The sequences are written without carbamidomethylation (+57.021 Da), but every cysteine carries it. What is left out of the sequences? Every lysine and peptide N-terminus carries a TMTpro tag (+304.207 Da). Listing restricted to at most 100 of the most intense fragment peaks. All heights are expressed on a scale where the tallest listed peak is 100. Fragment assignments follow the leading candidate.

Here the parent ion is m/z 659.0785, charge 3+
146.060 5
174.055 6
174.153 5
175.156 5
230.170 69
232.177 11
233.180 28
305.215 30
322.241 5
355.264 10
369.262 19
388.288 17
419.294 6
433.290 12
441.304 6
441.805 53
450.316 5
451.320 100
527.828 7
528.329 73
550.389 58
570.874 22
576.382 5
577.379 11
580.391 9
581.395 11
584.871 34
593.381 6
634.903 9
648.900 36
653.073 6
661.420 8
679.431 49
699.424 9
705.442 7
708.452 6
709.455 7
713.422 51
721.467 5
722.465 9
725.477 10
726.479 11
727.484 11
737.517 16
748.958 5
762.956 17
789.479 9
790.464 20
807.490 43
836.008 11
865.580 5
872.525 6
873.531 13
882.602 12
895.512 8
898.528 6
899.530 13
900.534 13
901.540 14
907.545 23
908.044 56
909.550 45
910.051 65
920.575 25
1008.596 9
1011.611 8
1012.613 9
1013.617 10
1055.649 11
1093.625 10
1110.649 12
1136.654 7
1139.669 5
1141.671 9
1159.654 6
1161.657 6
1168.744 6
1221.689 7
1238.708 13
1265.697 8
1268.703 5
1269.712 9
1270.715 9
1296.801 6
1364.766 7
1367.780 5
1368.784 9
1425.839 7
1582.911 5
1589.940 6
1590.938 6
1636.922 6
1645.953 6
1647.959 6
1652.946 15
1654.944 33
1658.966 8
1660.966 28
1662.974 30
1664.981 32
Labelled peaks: y1 (451.32); b3 2+ (528.33); y2 (550.39); b6 2+ (713.42); y3 (679.43); y4 (807.49); b5 2+ (648.90); b4 2+ (584.87); intact tag (305.22); y5 (920.58); y4-NH3 (790.46); b1 2+ (369.26); b7 2+ (762.96); b1 (737.52); y7 (1238.71); b2 2+ (433.29); y6 (1110.65); b3 (1055.65); y6-NH3 (1093.63); y4-H2O (789.48); y3-H2O (661.42); b6 (1425.84); y7-NH3 (1221.69); b4 (1168.74); b5 (1296.80); precursor-H2O 3+ (653.07); b2 (865.58)
Interpretation: KQW(+3.99)LQEVK
How sure: strong
Monoisotopic mass: 1974.2084 Da
Precursor mass error: +2.7 ppm
Cleavages seen: 7 of 7
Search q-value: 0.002
Taxon: Homo sapiens
Neutral mass: 1974.214 Da
Residues whose order the peaks leave open: none

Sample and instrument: The sample: organism: Homo sapiens; influenza A virus; strain: A549; material: cells; fraction: F13. Digestion was done with trypsin. Fragmentation used: HCD.